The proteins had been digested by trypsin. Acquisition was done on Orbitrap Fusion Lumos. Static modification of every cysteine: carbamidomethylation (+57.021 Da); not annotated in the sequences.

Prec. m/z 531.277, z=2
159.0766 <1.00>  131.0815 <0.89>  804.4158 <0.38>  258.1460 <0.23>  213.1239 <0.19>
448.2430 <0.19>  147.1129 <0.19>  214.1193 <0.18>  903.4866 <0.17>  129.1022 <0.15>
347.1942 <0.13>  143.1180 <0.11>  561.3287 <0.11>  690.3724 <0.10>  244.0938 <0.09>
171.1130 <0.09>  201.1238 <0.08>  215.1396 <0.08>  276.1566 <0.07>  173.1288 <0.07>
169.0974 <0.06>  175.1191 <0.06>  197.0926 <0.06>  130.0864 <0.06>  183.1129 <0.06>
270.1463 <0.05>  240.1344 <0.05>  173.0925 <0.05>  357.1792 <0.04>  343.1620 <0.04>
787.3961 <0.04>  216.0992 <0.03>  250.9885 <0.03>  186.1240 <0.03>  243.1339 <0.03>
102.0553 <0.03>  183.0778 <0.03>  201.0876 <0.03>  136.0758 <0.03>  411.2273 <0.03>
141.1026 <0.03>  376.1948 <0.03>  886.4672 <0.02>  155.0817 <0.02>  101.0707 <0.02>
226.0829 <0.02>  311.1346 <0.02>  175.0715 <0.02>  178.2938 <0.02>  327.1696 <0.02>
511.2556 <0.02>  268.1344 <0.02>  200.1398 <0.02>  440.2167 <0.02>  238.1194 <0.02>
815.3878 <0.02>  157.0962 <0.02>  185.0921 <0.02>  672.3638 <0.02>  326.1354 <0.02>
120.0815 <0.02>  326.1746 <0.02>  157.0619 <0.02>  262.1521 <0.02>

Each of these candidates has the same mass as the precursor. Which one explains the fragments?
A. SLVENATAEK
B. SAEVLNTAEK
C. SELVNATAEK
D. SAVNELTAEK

Candidate D, SAVNELTAEK. b and y ions with a match: 5 for A, 6 for B, 4 for C and 10 for D.

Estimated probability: 0.99
Identified fragments: 159.08 -> b(2), 131.08 -> a(2), 804.42 -> y(7), 258.15 -> b(3), 448.24 -> y(4), 147.11 -> y(1), 214.12 -> int VN, 903.49 -> y(8), 129.10 -> y(1)-H2O, 347.19 -> y(3), 143.12 -> int AV-CO, 561.33 -> y(5), 690.37 -> y(6), 244.09 -> int NE, 171.11 -> int AV, 215.14 -> int LT, 276.16 -> y(2), 130.09 -> y(1)-NH3, 240.13 -> b(3)-H2O, 173.09 -> int TA, 357.18 -> int NEL, 343.16 -> int VNE, 787.40 -> y(7)-NH3, 216.10 -> int NE-CO, 186.12 -> int VN-CO, 243.13 -> int EL, 102.06 -> immonium E, 183.08 -> int AE-H2O, 201.09 -> int AE, 886.47 -> y(8)-NH3, 155.08 -> int TA-H2O, 226.08 -> int NE-H2O, 672.36 -> y(6)-H2O